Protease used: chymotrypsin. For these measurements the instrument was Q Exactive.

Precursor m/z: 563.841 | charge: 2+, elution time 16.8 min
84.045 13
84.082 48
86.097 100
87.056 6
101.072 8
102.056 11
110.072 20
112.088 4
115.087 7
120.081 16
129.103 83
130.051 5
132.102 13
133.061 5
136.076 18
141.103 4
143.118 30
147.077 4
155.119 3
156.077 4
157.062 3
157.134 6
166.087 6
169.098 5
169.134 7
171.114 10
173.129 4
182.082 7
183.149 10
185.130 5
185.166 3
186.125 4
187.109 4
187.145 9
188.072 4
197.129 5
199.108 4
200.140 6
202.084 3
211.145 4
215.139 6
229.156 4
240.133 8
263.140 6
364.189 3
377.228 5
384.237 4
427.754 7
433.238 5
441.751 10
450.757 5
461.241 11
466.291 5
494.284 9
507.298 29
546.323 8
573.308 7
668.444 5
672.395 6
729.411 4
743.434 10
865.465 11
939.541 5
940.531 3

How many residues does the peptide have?
It contains 11 residues.

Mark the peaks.
84.045 is imm(E-H2O) | 86.097 is imm(L/I) | 102.056 is imm(E) | 112.088 is imm(R-NH3) | 132.102 is y1 | 143.118 is a2 | 171.114 is b2 | 200.140 is a3 | 377.228 is b8 2+ | 384.237 is b4 | 433.238 is b9-NH3 2+ | 441.751 is b9 2+ | 865.465 is b9-NH3 | 939.541 is y9-NH3

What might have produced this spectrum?
GIGRAAAREIL
Certainty: 99%
Other contenders: n/a

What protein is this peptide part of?
Small ribosomal subunit protein uS13 (rpsM, A0A0K2G9N0), residues 24 to 34.